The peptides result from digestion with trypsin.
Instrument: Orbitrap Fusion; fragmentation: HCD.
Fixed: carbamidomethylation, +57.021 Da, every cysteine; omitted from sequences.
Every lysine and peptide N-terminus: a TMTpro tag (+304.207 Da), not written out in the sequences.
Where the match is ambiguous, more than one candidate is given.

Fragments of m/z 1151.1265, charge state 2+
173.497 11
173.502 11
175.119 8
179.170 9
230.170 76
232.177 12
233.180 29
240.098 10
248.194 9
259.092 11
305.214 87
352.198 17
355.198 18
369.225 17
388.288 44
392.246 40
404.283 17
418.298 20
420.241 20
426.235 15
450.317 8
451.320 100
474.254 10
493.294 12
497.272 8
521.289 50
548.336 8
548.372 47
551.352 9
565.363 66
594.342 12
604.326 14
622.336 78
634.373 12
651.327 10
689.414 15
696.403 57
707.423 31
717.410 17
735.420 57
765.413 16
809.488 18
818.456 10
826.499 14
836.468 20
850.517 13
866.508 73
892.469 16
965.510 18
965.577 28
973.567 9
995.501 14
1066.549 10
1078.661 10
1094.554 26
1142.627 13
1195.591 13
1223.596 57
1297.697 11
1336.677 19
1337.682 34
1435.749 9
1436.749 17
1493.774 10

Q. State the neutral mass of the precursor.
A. From (m/z − 1.00728) × 2 we get 2300.238 Da.

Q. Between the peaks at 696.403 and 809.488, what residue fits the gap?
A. Between the peaks lies a gap of 113.085, matching leucine or isoleucine (L/I), for which the residue mass is 113.084.

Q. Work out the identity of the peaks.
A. 259.092 (internal EE), 305.214 (intact tag), 392.246 (b1), 451.320 (y1), 493.294 (a2), 521.289 (b2), 548.336 (y2-NH3), 565.363 (y2), 594.342 (a3), 604.326 (b3-H2O), 622.336 (b3), 696.403 (y3), 707.423 (a4), 717.410 (b4-H2O), 735.420 (b4), 809.488 (y4), 818.456 (b5-H2O), 836.468 (b5), 866.508 (y5), 965.510 (b6), 965.577 (y6), 1078.661 (y7), 1094.554 (b7), 1223.596 (b8), 1336.677 (b9), 1435.749 (b10)

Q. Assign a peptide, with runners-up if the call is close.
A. SETITEEELVGLMNK
Certainty: high, 99%
Also possible: none found

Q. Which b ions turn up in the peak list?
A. b1, b2, b3, b4, b5, b6, b7, b8, b9 and b10.

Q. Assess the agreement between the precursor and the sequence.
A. The error is -2.0 ppm, given a calculated m/z of 1151.1288.